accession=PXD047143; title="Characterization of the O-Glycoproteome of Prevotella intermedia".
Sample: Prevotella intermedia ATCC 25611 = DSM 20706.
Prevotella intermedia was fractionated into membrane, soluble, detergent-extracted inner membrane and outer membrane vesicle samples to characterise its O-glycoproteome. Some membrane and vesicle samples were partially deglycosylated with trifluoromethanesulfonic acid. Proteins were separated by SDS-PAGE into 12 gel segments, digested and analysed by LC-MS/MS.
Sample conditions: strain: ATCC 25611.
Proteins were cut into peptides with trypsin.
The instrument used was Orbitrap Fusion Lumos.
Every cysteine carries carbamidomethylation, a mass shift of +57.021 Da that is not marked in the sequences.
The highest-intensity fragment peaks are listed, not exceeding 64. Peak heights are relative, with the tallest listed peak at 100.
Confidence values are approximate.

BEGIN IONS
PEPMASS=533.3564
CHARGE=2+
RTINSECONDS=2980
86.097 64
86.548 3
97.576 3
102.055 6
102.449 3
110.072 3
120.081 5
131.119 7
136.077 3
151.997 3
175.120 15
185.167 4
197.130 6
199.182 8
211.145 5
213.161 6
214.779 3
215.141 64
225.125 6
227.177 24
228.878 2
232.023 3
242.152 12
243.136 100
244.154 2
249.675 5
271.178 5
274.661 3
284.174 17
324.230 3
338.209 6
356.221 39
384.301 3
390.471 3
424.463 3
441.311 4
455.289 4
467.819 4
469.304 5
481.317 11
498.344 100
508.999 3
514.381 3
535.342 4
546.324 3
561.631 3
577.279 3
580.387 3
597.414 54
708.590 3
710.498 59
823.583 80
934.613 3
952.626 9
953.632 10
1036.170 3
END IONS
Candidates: {"LQ(+0.98)LLVPIIR": 0.99}
Molecular formula: C51H92N12O12
Monoisotopic mass: 1064.6958 Da
Error: +2.3 ppm
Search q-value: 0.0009
Order not shown by the fragments: P6-I8
Assignments:
- imm(L/I), 86.097
- y1, 175.120
- LV-CO internal, 185.167
- VP internal, 197.130
- LL-CO internal, 199.182
- PI internal, 211.145
- LV internal, 213.161
- a2, 215.141
- b2-H2O, 225.125
- LL internal, 227.177
- b2, 243.136
- y4++, 249.675
- y2-NH3, 271.178
- PII internal, 324.230
- b3-H2O, 338.209
- b3, 356.221
- a4, 441.311
- Q(+0.98)LLV internal, 455.289
- b4, 469.304
- y4-NH3, 481.317
- y4, 498.344
- y5-NH3, 580.387
- y5, 597.414
- y6, 710.498
- y7, 823.583
- y8, 952.626
- y8 M+1, 953.632